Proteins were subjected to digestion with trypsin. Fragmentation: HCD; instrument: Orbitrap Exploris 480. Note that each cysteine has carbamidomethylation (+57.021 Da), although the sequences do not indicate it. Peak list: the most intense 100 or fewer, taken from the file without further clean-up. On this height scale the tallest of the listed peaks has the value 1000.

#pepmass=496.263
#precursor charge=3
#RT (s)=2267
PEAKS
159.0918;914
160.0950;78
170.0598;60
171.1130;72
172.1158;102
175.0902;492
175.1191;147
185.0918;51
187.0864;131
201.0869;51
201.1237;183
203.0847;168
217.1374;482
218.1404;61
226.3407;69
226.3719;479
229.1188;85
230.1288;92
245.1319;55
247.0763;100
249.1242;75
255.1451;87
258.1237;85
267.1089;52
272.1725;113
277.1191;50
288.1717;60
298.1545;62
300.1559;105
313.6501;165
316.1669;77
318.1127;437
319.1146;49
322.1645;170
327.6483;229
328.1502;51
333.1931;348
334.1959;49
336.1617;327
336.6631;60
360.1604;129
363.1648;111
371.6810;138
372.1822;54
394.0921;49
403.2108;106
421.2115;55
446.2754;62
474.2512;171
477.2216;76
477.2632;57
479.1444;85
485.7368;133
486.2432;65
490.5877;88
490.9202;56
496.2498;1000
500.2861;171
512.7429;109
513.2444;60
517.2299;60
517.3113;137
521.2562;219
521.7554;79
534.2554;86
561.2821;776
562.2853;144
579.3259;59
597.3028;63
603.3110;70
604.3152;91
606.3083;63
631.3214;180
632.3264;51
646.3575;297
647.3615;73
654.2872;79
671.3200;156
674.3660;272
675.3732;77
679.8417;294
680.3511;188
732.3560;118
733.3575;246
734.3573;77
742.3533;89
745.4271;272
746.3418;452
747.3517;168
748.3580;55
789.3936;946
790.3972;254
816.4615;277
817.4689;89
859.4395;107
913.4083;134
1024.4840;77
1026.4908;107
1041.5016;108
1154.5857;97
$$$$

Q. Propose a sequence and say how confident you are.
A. {"KFEEHAVEALWK": "high"}

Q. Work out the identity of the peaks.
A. {"159.0918": "imm. W", "160.0950": "imm. W iso1", "300.1559": "internal AVE", "316.1669": "y2-17", "327.6483": "b5-17^2", "328.1502": "b5-17^2 iso1", "333.1931": "y2", "334.1959": "y2 iso1", "336.1617": "b5^2", "336.6631": "b5^2 iso1", "363.1648": "b6-17^2", "371.6810": "b6^2", "372.1822": "b6^2 iso1", "421.2115": "b7^2", "446.2754": "y3", "477.2216": "b8-17^2", "477.2632": "y8^2", "485.7368": "b8^2", "486.2432": "b8^2 iso1", "490.5877": "p-17^3", "490.9202": "p-17^3 iso1", "500.2861": "y4-17", "512.7429": "b9-17^2", "513.2444": "b9-17^2 iso1", "517.2299": "b4-17", "517.3113": "y4", "521.2562": "b9^2", "521.7554": "b9^2 iso1", "534.2554": "b4", "597.3028": "y10-18^2", "606.3083": "y10^2", "646.3575": "y5", "647.3615": "y5 iso1", "654.2872": "b5-17", "671.3200": "b5", "679.8417": "y11^2", "742.3533": "b6", "745.4271": "y6", "816.4615": "y7", "817.4689": "y7 iso1", "1024.4840": "b9-17", "1041.5016": "b9", "1154.5857": "b10"}